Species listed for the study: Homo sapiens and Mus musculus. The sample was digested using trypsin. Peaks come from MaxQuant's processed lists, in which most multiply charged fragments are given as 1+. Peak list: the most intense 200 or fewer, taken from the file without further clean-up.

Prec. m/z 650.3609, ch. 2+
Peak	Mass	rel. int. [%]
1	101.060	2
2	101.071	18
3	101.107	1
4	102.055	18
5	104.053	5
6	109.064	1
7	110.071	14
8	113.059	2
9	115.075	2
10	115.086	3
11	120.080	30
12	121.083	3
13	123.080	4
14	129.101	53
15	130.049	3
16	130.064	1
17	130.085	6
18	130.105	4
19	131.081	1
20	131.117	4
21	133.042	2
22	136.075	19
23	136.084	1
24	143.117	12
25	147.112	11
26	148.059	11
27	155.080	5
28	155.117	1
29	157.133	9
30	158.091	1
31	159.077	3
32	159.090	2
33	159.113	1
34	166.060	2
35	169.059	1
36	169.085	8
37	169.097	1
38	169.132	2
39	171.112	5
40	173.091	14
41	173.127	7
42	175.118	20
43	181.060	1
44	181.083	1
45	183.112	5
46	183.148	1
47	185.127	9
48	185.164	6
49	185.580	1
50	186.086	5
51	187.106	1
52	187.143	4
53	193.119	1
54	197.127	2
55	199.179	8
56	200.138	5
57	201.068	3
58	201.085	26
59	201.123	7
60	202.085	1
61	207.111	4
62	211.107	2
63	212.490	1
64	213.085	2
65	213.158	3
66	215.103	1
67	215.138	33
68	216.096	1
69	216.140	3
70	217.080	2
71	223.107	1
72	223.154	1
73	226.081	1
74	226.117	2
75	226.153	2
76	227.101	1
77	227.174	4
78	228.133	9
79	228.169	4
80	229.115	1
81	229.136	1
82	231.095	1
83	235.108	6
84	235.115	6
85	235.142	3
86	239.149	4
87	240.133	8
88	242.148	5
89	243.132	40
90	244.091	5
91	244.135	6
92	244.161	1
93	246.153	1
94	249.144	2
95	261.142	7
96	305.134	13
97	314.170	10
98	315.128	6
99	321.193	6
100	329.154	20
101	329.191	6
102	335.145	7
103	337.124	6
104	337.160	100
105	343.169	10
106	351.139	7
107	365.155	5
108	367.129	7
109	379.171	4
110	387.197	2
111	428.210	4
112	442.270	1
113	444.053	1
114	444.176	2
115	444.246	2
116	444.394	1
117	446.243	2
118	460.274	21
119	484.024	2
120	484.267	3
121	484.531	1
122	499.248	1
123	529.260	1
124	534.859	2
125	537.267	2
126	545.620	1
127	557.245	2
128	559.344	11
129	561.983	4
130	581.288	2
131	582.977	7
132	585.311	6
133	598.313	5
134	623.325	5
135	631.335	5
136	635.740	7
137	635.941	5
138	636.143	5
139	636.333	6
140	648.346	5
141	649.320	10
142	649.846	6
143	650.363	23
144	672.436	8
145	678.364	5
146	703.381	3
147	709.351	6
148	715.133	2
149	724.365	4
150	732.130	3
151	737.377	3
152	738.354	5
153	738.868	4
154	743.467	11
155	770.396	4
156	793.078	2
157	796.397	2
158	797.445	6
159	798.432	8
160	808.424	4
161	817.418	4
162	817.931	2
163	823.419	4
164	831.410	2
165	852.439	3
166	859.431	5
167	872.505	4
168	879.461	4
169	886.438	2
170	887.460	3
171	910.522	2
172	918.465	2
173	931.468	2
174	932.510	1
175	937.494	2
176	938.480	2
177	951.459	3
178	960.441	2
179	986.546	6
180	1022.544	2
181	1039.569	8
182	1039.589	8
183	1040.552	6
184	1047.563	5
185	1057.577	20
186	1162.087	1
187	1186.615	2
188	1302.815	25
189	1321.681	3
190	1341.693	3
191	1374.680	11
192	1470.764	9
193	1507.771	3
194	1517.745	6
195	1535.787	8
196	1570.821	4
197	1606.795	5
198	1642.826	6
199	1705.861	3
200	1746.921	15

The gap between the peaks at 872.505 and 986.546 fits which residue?
They sit 114.041 apart, and that matches asparagine (N) (residue mass 114.043).

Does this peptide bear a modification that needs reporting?
No, none.

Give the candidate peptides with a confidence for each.
* IEANEALVKALE (confident, 99%)

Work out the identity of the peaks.
immonium K at 101.107, immonium E at 102.055, y1-H2O at 130.049, y1 at 148.059, a2 at 215.138, a2+i at 216.140, b2 at 243.132, b2+i at 244.135, y2 at 261.142, b3 at 314.170, int(EAN) at 315.128, b4 at 428.210, y4-H2O at 442.270, y4 at 460.274, a5 at 529.260, b5 at 557.245, y5 at 559.344, y11-NH3²⁺ at 585.311, y6 at 672.436, y7 at 743.467, b8-NH3 at 823.419, y8 at 872.505, y9 at 986.546, b10-NH3 at 1022.544, b10 at 1039.569, y10-NH3 at 1040.552, y10 at 1057.577, y11 at 1186.615

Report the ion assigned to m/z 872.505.
The ion observed at m/z 872.505 is y8. It represents the last 8 residues (EALVKALE), charge 1+.